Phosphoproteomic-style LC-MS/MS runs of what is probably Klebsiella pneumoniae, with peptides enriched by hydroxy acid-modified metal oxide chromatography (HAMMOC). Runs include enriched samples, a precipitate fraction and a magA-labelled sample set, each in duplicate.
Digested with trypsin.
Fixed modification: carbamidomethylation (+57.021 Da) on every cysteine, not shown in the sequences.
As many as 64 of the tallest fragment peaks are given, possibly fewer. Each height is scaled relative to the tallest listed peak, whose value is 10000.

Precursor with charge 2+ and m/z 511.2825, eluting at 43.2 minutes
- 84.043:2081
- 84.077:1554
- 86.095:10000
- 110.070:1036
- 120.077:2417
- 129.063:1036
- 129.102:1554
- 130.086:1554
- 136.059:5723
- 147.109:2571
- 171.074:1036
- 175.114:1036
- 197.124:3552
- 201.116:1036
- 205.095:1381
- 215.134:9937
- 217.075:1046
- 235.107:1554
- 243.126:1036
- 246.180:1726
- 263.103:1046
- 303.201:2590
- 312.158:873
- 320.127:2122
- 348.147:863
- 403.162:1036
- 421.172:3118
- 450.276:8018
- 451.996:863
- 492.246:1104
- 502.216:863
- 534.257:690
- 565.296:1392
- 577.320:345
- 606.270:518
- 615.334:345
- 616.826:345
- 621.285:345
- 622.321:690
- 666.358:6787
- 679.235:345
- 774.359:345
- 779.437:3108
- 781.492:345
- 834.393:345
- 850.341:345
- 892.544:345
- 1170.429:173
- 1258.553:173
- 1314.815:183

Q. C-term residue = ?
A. Lysine (K)

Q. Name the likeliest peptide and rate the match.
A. ELITDFGVK
Conf.: 0.99
Also possible: nothing close

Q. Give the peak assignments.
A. 84.043 [immonium E-H2O], 86.095 [immonium L/I], 129.102 [y1-H2O], 130.086 [y1-NH3], 147.109 [y1], 205.095 [internal-FG], 215.134 [a2], 235.107 [internal-DF-CO], 243.126 [b2], 246.180 [y2], 263.103 [internal-DF], 303.201 [y3], 320.127 [internal-DFG], 421.172 [internal-TDFG], 450.276 [y4], 565.296 [y5], 666.358 [y6], 779.437 [y7], 892.544 [y8]

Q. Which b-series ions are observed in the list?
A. b2.

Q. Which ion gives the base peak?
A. Ion: immonium L/I. m/z: 86.095. Corresponds to the immonium ion of leucine or isoleucine.